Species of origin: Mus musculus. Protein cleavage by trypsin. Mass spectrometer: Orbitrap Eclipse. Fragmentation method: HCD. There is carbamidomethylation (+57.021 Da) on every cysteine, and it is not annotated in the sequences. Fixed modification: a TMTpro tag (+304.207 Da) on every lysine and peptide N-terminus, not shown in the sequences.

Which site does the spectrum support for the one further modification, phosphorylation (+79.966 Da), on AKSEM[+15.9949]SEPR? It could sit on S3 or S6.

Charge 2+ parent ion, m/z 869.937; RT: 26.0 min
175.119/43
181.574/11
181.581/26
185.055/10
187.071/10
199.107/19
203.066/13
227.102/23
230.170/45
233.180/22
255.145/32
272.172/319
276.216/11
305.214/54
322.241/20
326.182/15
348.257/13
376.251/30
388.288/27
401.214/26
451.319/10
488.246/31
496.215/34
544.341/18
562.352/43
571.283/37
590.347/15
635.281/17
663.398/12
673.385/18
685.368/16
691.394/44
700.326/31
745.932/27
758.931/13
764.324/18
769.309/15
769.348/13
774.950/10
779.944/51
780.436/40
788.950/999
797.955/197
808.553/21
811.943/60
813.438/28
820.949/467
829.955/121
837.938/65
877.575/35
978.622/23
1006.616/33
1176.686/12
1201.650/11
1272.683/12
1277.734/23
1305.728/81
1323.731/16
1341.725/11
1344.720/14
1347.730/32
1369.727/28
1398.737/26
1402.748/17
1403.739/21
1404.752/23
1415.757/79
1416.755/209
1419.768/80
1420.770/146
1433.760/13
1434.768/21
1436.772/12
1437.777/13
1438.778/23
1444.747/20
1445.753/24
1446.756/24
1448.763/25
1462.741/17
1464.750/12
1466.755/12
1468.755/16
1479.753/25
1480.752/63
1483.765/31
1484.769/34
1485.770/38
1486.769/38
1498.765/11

Modification site S3, peptide AKS[+79.9663]EM[+15.9949]SEPR. y4 at 488.246, y5 at 635.281 and y6 at 764.324: consistent with S3, not with S6.

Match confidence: firm, 99%
Fragment matches: 820.949 precursor-H3PO4(2+) | 272.172 y2 | 837.938 precursor-CH4SO(2+) | 305.214 intact tag | 175.119 y1 | 571.283 y5-CH4SO | 877.575 b3-H3PO4 | 1006.616 b4-H3PO4 | 255.145 y2-NH3 | 700.326 y6-CH4SO | 488.246 y4 | 376.251 b1 | 1369.727 b7-H3PO4 | 401.214 y3 | 808.553 b2 | 764.324 y6 | 635.281 y5 | 685.368 b7-H3PO4(2+) | 348.257 a1